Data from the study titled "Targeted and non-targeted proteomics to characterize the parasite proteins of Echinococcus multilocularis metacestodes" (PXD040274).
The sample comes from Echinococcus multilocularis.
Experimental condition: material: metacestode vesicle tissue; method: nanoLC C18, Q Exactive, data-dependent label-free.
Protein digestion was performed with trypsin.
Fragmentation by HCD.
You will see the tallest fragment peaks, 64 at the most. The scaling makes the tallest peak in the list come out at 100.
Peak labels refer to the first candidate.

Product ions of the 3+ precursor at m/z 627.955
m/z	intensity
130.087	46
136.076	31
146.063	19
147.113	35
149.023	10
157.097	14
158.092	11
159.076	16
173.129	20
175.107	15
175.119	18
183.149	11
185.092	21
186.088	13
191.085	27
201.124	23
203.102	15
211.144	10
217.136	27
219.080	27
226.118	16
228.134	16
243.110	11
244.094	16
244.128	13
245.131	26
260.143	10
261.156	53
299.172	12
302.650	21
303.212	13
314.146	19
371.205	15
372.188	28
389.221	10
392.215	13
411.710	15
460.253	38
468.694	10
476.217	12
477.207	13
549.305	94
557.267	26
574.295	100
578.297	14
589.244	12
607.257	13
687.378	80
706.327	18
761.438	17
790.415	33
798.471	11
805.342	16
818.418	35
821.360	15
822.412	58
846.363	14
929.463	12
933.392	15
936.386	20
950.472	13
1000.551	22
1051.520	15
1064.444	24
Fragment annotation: 147.113 is y1; 261.156 is y2; 389.221 is y3; 460.253 is y4; 574.295 is y5; 687.378 is y6; 818.418 is y7; 219.080 is b2; 607.257 is b5; 706.327 is b6; 821.360 is b7; 936.386 is b8; 468.694 is b8++; 1064.444 is b9; 130.087 is y1-NH3; 244.128 is y2-NH3; 371.205 is y3-H2O; 372.188 is y3-NH3; 557.267 is y5-NH3; 929.463 is y8-NH3; 589.244 is b5-H2O; 191.085 is a2; 158.092 is int(NA-CO); 186.088 is int(NA); 217.136 is int(ML-CO); 228.134 is int(LN); 243.110 is int(QN); 244.094 is int(DQ); 245.131 is int(ML); 260.143 is int(MK); 299.172 is int(LNA); 314.146 is int(NAQ); 476.217 is int(SMKE)
First choice: MSMKEVDDQMLNAQNK
Reliability: almost certain
Modified residues: none; Theoretical neutral mass: 1880.8431 Da; Share of listed intensity explained: 57%; Bond coverage: 12 of 15; Stretches of unproven order: M1-S2, M3-E5